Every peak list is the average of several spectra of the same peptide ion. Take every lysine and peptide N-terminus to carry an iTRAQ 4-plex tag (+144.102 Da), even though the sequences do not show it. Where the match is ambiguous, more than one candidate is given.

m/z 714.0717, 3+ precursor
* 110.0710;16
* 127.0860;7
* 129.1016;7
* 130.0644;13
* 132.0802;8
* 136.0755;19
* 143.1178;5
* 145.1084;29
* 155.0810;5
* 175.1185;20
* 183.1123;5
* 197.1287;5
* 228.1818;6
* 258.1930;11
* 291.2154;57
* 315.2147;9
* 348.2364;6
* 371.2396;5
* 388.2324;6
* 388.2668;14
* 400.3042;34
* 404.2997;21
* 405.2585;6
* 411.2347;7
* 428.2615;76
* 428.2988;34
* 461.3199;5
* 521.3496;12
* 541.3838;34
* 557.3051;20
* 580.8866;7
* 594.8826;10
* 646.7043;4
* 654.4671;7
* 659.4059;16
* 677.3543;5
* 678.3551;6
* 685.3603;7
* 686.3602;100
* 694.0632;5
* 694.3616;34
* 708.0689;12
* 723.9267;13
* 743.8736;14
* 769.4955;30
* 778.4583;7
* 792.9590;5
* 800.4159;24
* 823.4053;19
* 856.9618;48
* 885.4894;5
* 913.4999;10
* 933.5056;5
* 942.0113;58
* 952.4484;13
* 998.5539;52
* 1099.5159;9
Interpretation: IGILIDKFEEHEGPVR (confidence 0.99)
Mods: only the fixed ones; Elemental formula: C92[13C]6H158N24[15N]2O27; Monoisotopic mass: 2139.1932 Da; Intensity explained: 70%; Bonds covered: 14 of 15
Fragment ions:
110.07 imm(H)
127.09 internal GP-CO
145.11 tag ion
155.08 internal GP
175.12 y1
197.13 internal PV
258.19 b1
315.21 b2
371.24 y3
388.23 internal DK
400.30 a3
411.23 y4-NH3
428.26 y4
428.30 b3
521.35 b7^2
541.38 b4
557.31 y5
594.88 b8^2
654.47 b5
659.41 b9^2
678.36 internal KFEE
686.36 y10^2
694.36 y6
708.07 precursor-H2O^3
723.93 b10^2
743.87 y11^2
769.50 b6
800.42 y12^2
823.41 y7
885.49 b13^2
913.50 y14^2
933.51 y15-NH3^2
942.01 y15^2
952.45 y8
1099.52 y9

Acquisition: Taxon: Plasmodium falciparum. MS/MS fragmentation: HCD.